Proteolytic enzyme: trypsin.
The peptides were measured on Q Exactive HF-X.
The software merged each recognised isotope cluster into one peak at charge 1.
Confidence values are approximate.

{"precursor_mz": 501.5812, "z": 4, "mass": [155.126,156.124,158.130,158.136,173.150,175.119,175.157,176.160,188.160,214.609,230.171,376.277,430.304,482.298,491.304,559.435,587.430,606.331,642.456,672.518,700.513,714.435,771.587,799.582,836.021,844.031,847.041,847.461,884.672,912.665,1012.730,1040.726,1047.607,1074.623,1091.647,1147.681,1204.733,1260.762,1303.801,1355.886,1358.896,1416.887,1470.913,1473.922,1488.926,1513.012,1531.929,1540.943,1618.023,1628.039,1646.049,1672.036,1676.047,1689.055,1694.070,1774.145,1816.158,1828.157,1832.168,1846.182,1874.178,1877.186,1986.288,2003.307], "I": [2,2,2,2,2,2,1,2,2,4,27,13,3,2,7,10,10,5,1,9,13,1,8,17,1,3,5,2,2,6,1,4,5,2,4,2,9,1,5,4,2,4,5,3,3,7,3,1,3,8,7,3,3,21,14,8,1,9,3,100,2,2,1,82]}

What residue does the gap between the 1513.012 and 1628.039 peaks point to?
The peaks are 115.027 apart, matching aspartate (D) with residue mass 115.027.

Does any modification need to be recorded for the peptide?
Yes, namely a TMT 6/10/11-plex tag on the N-terminus, a TMT 6/10/11-plex tag on K1, a TMT 6/10/11-plex tag on K6 and a TMT 6/10/11-plex tag on K9.

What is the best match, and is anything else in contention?
[TMT6plex]-K[TMT6plex]LVLQK[TMT6plex]DDK[TMT6plex]
Certainty: firm, 99%

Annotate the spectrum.
2003.307 p+; 230.171 whole tag; 799.582 b3+; 700.513 b2+; 376.277 y1+; 587.430 b1+; 559.435 a1+; 672.518 a2+; 1204.733 y6+; 771.587 a3+; 1628.039 b8+; 491.304 y2+; 1513.012 b7+; 912.665 b4+; 606.331 y3+; 1303.801 y7+; 1040.726 b5+; 1091.647 y5+; 1416.887 y8+; 1074.623 y5-NH3+; 482.298 y4++; 884.672 a4+; 1012.730 a5+; 714.435 int LQK[TMT6plex]D

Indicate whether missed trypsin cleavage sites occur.
2 left uncut: after K1 and K6.

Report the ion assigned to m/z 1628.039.
m/z 1628.039 is labelled b8+, which refers to the first 8 residues (KLVLQKDD), charge 1+.

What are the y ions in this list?
y1, y2, y3, y4, y5, y6, y7 and y8.

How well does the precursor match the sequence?
Referenced to the computed m/z of 501.5813, the error is -0.2 ppm.